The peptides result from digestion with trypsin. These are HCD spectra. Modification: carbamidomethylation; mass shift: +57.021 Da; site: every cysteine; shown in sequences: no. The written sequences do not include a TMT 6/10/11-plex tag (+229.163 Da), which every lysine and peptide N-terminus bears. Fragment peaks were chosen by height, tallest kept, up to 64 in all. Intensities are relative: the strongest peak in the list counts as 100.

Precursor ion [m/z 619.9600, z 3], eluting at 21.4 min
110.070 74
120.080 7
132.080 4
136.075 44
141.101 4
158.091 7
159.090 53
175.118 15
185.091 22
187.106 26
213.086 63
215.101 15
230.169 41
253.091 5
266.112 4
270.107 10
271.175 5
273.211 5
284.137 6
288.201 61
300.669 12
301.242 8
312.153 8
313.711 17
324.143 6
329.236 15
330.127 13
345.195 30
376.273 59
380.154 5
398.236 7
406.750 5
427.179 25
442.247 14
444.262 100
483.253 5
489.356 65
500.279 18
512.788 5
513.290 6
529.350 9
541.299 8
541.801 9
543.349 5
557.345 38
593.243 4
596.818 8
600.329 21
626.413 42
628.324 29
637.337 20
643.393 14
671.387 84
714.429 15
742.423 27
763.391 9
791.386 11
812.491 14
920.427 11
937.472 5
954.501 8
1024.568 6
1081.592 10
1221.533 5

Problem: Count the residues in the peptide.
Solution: 12 residues in total.

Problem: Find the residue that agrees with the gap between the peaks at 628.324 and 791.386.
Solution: The two peaks differ by 163.062; this matches tyrosine (Y), residue mass 163.063.

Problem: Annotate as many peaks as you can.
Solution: {"175.118": "y1 +R", "288.201": "y2 +L", "500.279": "y4 +PD", "637.337": "y5 +H", "345.195": "b1 +D", "442.247": "b2 +P", "628.324": "b3 +W", "791.386": "b4 +Y", "920.427": "b5 +E", "1221.533": "b7 +WD", "158.091": "y1-NH3", "271.175": "y2-NH3", "483.253": "y4-NH3", "600.329": "a3", "763.391": "a4", "110.070": "immonium H", "136.075": "immonium Y", "159.090": "immonium W", "230.169": "tag ion"}

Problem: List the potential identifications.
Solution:
* DPWYEWDHPDLR - 99%

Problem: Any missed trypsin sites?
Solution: No.

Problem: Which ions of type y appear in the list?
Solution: y1, y2, y4 and y5.

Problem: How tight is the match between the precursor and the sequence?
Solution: Compared with the calculated m/z (619.9634), the error amounts to -5.5 ppm.